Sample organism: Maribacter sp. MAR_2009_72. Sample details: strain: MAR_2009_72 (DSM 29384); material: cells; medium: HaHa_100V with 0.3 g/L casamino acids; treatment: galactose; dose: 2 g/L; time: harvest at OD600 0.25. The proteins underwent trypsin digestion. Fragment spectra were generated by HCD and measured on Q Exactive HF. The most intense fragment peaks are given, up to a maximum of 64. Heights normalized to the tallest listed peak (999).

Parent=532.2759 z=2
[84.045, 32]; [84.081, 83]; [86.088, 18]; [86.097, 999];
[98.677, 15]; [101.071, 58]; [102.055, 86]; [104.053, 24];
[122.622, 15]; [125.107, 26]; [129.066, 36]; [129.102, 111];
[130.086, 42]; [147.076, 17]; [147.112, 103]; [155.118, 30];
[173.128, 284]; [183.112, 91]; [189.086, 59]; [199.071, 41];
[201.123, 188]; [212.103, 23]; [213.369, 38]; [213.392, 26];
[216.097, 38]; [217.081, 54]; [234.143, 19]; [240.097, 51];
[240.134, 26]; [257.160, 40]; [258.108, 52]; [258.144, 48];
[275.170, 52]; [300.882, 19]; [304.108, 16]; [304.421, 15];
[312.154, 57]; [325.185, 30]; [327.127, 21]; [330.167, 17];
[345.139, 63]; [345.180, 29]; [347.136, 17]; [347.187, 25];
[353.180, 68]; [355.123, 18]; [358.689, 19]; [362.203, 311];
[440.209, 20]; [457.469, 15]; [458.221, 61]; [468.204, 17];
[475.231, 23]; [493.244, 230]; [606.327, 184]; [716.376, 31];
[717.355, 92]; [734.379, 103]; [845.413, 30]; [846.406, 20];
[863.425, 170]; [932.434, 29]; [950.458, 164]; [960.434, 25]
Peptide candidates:
1. LSEQLMSQK (prob. 0.99)
Mods: none
Elemental formula: C44H78N12O16S
Calculated mass: 1062.5379 Da
Precursor error: -0.7 ppm
Matched intensity: 88%
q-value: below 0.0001
Observed mass: 1062.537 Da
Fragment matches:
imm. E-H2O	84.045
imm. K-NH3	84.081
imm. L/I	86.097
imm. Q	101.071
imm. E	102.055
imm. M	104.053
y1-H2O	129.102
y1-NH3	130.086
y1	147.112
a2	173.128
b2-H2O	183.112
SE-CO internal	189.086
SE-H2O internal	199.071
b2	201.123
SQ internal	216.097
SE internal	217.081
EQ-H2O internal	240.097
y2-H2O	257.160
EQ internal	258.108
y2-NH3	258.144
y2	275.170
b3-H2O	312.154
SEQ-H2O internal	327.127
b3	330.167
SEQ internal	345.139
y3-NH3	345.180
MSQ internal	347.136
y6-H2O²⁺	358.689
y3	362.203
b4-H2O	440.209
b4	458.221
y4-H2O	475.231
y4	493.244
y5	606.327
y6-H2O	716.376
y6-NH3	717.355
y6	734.379
y7-H2O	845.413
y7-NH3	846.406
y7	863.425
y8	950.458